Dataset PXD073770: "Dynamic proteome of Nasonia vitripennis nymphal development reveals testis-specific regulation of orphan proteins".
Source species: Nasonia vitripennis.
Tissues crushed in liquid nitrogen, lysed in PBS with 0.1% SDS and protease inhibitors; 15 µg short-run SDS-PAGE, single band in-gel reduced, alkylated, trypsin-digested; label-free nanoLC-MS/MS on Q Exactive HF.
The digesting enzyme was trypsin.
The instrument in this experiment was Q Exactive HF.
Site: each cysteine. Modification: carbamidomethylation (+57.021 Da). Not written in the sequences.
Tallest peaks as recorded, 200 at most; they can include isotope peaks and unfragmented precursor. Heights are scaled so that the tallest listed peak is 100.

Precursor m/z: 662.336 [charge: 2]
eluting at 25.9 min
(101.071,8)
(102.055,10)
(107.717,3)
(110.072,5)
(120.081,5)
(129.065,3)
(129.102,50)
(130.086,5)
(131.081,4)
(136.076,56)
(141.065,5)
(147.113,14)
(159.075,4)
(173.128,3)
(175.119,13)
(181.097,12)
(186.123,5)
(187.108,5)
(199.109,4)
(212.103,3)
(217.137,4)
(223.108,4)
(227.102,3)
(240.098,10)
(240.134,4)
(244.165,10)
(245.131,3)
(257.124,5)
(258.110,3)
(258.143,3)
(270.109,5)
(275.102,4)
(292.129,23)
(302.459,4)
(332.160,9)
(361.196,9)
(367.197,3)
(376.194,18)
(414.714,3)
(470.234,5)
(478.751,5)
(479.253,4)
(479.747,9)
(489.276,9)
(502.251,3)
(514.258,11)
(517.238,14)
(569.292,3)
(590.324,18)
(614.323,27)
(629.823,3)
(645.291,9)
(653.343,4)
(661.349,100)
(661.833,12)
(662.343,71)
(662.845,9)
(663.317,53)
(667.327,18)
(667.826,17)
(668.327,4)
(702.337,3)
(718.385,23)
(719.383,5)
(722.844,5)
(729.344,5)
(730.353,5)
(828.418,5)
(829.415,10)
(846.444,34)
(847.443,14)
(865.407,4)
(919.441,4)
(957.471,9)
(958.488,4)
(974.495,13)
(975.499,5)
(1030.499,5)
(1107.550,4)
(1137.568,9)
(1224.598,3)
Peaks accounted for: 175.12 is y(1) | 376.19 is y(3) | 489.28 is y(4) | 590.32 is y(5) | 718.39 is y(6) | 846.44 is y(7) | 974.50 is y(8) | 1137.57 is y(9) | 569.29 is y(9)^2+ | 1224.60 is y(10) | 187.11 is b(2) | 829.42 is y(7)-NH3 | 957.47 is y(8)-NH3 | 478.75 is y(8)-H2O^2+ | 332.16 is b(3)-H2O | 257.12 is internal QQ | 292.13 is internal YQ | 101.07 is imm(Q) | 136.08 is imm(Y) | 479.25 is y(8)-H2O^2+ 13C | 719.38 is y(6) 13C | 847.44 is y(7) 13C | 975.50 is y(8) 13C
Sequences that fit:
1. VSYQQQTLSNR 99%
Modified residues: none | Calculated mass: 1322.6579 Da | Share of listed intensity explained: 33% | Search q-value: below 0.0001 | Precursor neutral mass: 1322.657 Da | Order not shown by the fragments: S9-N10